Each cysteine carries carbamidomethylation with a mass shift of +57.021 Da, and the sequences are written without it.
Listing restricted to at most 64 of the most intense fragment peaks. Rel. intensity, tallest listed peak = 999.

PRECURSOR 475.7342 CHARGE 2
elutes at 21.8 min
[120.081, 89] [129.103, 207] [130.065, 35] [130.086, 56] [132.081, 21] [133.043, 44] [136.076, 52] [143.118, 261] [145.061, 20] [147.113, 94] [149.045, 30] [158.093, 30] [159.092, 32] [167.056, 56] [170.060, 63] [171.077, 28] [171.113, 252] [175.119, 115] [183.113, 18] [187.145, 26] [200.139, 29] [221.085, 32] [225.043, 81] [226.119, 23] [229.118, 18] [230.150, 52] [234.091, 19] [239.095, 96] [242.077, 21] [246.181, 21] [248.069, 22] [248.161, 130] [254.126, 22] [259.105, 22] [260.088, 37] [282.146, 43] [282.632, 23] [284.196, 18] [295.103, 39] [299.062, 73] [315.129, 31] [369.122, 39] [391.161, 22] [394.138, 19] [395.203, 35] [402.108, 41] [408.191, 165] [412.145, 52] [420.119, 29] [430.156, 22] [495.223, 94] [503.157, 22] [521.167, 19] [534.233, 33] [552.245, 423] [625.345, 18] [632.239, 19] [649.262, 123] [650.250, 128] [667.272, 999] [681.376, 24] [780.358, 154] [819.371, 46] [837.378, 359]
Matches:
#1 LGLN(deam)GSCTK, 99%
Theoretical neutral mass: 949.4539 Da | Mass error: -0.0 ppm | Intensity explained: 72% | Bonds covered: 8 of 8 | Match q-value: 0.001 | Neutral mass: 949.454 Da
Fragment annotation:
y1 147.113
y2 248.161
y3 408.191
y4 495.223
y5 552.245
y6 667.272
y7 780.358
y8 837.378
b2 171.113
b3 284.196
y1-H2O 129.103
y1-NH3 130.086
y2-H2O 230.150
y3-NH3 391.161
y5-H2O 534.233
y6-H2O 649.262
y6-NH3 650.250
y8-H2O 819.371
a2 143.118
int. GS 145.061
int. LN(deam) 229.118
int. N(deam)GS-H2O 242.077
int. SC 248.069
int. N(deam)GS 260.088
int. N(deam)GSC 420.119
imm. C(cam) 133.043

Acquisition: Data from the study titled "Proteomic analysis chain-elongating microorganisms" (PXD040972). A chain-elongating enrichment culture dominated by Clostridium kluyveri was grown in batch bioreactors with ethanol as the only substrate (or with added acetate or butyrate) to test whether the catabolic stoichiometry shifts, for example to direct ethanol-to-hexanoate conversion. Whole-cell shotgun proteomics compared biomass from the inoculum with samples taken at the start of later metabolic phases of the ethanol-only batch, each injected in technical replicate. Recorded for this sample: organism: Clostridium kluyveri-dominated enrichment culture; material: cell pellet; medium: mineral medium. Protein cleavage by trypsin. Instrument and fragmentation method: Q Exactive, HCD.